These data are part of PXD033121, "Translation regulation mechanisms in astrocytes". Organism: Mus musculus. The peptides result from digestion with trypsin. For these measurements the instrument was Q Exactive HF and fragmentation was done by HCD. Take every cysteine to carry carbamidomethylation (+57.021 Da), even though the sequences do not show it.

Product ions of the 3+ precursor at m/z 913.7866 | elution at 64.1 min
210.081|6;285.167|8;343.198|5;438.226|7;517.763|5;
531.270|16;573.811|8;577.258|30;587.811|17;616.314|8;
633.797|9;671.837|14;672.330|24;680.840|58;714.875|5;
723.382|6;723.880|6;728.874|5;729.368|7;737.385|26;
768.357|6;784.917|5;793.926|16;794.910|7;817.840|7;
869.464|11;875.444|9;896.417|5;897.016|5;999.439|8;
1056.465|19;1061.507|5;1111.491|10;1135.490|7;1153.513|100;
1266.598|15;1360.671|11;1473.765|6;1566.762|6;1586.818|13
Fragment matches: 768.357 y6, 999.439 y9 +SGS, 1056.465 y10 +G, 1153.513 y11 +P, 577.258 y11++, 1266.598 y12 +L, 633.797 y12++, 285.167 b2 +QR, 875.444 b8, 438.226 b8++, 1061.507 b9 +W, 531.270 b9++, 587.811 b10++ +I, 616.314 b11++ +G, 1360.671 b12 +E, 680.840 b12++, 1473.765 b13 +I, 737.385 b13++, 1586.818 b14 +L, 793.926 b14++, 1135.490 y11-H2O, 729.368 b7-NH3, 671.837 b12-H2O++, 672.330 b12-NH3++, 728.874 b13-NH3++, 784.917 b14-H2O++
Sequence: QRPGHGLEWIGEILPGSGSTNYNEK
Probability correct: 0.90
Mods: none; Elemental formula: C120H183N35O39; Calculated monoisotopic mass: 2738.3412 Da; Precursor error: -1.2 ppm; Neutral mass: 2738.338 Da